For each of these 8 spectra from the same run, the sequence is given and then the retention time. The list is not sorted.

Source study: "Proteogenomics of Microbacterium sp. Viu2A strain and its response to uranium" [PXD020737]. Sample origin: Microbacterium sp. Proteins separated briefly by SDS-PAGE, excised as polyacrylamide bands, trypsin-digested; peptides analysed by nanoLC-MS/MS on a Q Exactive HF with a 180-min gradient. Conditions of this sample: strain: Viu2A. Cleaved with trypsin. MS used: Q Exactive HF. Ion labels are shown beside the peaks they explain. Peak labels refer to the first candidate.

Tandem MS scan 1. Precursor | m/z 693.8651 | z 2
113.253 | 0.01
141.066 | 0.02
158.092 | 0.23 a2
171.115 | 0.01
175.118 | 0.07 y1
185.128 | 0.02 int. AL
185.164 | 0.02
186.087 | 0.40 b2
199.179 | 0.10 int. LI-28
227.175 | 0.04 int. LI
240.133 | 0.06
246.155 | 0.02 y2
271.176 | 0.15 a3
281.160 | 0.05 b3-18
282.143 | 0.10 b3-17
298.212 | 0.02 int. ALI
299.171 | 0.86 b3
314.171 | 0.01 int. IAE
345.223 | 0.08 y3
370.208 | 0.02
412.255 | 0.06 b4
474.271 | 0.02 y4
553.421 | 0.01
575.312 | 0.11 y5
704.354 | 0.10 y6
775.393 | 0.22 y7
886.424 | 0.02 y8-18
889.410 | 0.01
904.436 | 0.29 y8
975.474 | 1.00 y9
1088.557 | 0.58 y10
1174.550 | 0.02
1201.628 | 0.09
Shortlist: {"NALIAEAETEVAR": "very high"}
Recorded at 74.1 min

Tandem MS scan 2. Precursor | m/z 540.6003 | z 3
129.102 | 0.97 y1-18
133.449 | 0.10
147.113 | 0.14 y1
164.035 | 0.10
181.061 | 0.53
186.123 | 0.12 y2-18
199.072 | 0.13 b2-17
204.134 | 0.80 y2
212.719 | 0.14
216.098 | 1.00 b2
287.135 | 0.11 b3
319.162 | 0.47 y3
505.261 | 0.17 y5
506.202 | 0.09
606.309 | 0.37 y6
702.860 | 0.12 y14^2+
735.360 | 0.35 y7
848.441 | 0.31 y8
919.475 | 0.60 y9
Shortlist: {"SQANDGKALETSVDGK": "very high"}
Recorded at 25.4 min

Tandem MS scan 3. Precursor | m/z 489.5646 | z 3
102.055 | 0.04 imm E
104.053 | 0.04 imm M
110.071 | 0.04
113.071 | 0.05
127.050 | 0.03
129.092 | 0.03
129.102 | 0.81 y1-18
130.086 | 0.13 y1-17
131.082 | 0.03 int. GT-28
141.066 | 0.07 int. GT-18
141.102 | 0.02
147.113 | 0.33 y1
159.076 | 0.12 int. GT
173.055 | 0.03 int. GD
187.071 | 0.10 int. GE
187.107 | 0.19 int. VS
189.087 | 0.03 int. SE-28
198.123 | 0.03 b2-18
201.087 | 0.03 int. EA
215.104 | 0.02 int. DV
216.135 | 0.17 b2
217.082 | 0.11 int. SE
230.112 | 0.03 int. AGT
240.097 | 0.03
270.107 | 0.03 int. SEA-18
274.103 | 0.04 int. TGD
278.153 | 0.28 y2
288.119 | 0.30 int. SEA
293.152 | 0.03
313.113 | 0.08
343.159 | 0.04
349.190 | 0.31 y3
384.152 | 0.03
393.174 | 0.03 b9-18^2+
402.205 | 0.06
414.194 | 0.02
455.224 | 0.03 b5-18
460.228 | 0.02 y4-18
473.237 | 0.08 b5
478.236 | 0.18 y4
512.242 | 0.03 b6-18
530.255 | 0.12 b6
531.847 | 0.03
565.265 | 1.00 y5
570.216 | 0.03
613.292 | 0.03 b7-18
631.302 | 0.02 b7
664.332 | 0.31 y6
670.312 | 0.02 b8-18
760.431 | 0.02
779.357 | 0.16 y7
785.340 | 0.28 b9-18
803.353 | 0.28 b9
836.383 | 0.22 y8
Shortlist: {"SKGEAGTGDVSEAMK": "very high"}
Recorded at 21.0 min

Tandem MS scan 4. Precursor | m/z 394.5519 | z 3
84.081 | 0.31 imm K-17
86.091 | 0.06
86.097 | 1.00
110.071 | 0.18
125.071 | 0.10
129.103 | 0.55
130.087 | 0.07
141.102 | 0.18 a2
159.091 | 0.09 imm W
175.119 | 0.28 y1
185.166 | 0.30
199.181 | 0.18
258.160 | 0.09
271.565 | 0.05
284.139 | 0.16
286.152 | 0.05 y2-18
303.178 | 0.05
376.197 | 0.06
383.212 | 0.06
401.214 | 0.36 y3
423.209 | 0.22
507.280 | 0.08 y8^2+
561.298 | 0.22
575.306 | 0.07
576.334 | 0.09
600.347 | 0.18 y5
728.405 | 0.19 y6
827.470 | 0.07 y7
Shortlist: {"APWVQAKPER": "very high"}
Recorded at 28.3 min

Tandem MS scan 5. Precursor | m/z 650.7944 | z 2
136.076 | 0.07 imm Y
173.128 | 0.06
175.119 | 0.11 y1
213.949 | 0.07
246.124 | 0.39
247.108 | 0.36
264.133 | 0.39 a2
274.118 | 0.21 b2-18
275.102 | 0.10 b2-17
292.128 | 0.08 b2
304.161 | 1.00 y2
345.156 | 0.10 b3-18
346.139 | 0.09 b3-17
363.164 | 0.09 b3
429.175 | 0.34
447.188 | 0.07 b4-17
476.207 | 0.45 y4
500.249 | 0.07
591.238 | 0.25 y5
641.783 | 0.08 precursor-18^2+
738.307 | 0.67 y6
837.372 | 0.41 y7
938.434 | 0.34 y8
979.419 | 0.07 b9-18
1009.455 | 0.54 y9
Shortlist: {"QYATVFDGDER": "very high"}
Recorded at 52.6 min

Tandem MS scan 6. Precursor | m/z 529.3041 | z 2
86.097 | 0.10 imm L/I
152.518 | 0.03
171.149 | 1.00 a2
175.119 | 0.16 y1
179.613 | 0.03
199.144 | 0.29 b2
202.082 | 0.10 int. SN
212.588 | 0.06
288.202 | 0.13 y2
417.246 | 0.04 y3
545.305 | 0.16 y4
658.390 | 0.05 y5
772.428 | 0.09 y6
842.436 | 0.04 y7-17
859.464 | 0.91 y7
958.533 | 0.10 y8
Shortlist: {"VVSNIQEIR": "very high"}
Recorded at 40.0 min

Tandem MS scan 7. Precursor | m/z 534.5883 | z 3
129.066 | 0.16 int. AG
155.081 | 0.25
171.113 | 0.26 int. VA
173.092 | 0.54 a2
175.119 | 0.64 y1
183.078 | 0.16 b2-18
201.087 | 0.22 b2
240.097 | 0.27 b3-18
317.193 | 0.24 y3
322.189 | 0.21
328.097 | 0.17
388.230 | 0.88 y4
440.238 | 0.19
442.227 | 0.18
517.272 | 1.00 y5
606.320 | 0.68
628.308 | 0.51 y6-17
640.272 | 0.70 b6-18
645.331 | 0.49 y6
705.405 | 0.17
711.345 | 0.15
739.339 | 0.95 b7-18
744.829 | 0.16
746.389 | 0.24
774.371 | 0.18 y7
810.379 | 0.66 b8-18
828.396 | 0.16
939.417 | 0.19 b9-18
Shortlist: {"EAGDREVAEQEAAAR": "very high"}
Recorded at 23.1 min

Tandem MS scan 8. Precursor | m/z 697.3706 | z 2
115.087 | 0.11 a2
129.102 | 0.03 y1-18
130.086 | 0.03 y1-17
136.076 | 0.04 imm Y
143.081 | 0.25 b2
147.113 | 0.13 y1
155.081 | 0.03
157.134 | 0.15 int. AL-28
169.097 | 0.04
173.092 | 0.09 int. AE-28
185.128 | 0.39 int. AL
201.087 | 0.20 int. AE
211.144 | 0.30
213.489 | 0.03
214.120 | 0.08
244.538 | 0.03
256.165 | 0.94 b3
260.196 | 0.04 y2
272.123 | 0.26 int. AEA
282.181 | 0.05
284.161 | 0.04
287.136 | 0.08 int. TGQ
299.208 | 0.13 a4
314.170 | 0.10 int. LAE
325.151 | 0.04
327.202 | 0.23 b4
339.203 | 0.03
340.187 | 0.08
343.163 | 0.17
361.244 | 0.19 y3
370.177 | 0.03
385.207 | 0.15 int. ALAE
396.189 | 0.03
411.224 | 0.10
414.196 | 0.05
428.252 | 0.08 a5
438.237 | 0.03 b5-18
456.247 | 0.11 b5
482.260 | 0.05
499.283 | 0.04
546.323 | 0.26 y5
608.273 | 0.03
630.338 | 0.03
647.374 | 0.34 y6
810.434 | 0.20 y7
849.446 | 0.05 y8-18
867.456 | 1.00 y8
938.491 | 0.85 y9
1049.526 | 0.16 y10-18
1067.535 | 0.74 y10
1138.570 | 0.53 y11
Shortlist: {"AALAEAGYTGQTLK": "very high"}
Recorded at 50.7 min